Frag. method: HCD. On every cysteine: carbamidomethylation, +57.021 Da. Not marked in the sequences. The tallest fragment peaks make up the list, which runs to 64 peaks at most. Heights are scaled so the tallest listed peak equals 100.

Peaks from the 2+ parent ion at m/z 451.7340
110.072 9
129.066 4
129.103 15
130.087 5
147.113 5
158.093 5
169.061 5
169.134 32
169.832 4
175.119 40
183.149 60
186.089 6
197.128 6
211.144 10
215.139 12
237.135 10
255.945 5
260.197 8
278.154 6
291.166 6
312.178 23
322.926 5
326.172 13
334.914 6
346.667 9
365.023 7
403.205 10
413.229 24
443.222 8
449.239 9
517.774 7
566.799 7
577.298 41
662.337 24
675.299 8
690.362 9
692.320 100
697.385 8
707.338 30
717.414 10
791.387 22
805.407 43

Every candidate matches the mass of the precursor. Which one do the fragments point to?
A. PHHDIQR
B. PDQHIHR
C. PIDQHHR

C fits best. b and y ions matched in the spectrum: 3 for A, 4 for B and 10 for C.

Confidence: 0.99
Peak labels: 692.320 = y5 | 183.149 = a2 | 805.407 = y6 | 577.298 = y4 | 175.119 = y1 | 312.178 = y2 | 326.172 = b3 | 211.144 = b2 | 403.205 = y6++ | 346.667 = y5++ | 449.239 = y3 | 110.072 = H immonium | 443.222 = p-NH3++ | 675.299 = y5-NH3 | 158.093 = y1-NH3